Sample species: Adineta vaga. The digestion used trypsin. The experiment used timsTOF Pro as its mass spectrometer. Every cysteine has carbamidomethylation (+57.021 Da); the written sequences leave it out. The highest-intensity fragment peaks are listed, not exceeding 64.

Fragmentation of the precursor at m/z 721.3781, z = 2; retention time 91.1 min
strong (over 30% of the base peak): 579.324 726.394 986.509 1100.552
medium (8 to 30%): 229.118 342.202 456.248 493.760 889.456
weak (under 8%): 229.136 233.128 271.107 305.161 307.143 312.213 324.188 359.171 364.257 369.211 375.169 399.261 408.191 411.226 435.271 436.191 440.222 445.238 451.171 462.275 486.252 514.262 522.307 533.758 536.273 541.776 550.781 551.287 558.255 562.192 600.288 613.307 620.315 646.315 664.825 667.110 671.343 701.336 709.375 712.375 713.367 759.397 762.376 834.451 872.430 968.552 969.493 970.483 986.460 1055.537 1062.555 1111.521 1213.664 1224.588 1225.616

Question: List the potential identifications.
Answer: {"DLLNPYFGSIFR": "confident"}

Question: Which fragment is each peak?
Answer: 986.51 = y8; 726.39 = y6; 1100.55 = y9; 579.32 = y5; 889.46 = y7; 493.76 = y8^2; 342.20 = b3; 229.12 = b2; 456.25 = b4; 551.29 = y9^2 isotope; 375.17 = internal NPY; 550.78 = y9^2; 522.31 = y4; 305.16 = y2-17; 541.78 = y9-18^2; 712.38 = p-18^2; 435.27 = y3; 408.19 = internal PYF; 536.27 = b5-17; 872.43 = y7-17